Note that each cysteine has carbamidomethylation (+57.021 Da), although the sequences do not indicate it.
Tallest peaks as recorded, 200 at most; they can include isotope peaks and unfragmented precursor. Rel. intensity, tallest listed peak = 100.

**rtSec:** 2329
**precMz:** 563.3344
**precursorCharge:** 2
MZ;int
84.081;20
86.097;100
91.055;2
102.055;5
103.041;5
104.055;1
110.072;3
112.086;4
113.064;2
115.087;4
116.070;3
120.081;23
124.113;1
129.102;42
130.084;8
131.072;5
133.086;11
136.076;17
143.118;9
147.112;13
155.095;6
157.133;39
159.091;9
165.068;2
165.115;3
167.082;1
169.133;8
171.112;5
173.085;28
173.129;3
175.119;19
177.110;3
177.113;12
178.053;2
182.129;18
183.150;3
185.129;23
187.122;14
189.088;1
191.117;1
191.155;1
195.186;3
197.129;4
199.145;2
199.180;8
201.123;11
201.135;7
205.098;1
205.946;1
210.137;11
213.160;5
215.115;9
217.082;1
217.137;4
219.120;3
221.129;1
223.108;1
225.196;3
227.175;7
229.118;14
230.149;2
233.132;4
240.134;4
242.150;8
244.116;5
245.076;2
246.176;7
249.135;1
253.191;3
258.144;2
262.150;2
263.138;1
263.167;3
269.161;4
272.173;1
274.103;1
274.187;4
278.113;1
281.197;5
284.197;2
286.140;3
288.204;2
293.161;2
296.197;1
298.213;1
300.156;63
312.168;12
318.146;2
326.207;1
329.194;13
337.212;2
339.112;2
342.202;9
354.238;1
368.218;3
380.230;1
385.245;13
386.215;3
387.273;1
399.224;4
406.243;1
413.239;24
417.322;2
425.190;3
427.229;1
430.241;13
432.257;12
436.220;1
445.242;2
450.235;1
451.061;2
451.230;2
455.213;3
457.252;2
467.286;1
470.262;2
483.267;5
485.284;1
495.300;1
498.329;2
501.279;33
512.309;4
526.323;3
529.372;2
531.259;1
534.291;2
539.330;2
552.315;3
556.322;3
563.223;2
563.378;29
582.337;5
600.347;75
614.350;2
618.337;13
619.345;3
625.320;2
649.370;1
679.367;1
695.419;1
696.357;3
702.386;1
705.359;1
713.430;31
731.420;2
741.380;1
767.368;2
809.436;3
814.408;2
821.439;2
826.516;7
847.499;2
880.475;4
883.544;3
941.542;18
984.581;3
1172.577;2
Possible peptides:
1. AIDLIVATPGR - 99%
PTMs: none
Calculated monoisotopic mass: 1124.6554 Da
Matched intensity: 51%
Cleavages seen: 8 of 10
Source protein: DEAD-box RNA helicase (LOC112275209, A0A2K1IMN6)
Protein positions: 228-238
Measured neutral mass: 1124.654 Da
Order taken from the database: A1-I2, P9-G10
Explained peaks:
86.097	immonium L/I
112.086	immonium R-17
143.118	internal-VA-28
157.133	a2
171.112	internal-VA
175.119	y1
185.129	b2
199.180	internal-LI-28
201.123	internal-ID-28
213.160	internal-IV
215.115	y2-17
227.175	internal-LI
229.118	internal-ID
284.197	internal-IVA
300.156	b3
312.168	y3-17
329.194	y3
342.202	internal-IDL
385.245	a4
413.239	b4
430.241	y4
483.267	y5-18
498.329	a5
501.279	y5
526.323	b5
582.337	y6-18
600.347	y6
695.419	y7-18
713.430	y7
826.516	y8
941.542	y9

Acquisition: Sample details: organism: Physcomitrella patens. Protein cleavage by trypsin. Data were collected on Q Exactive.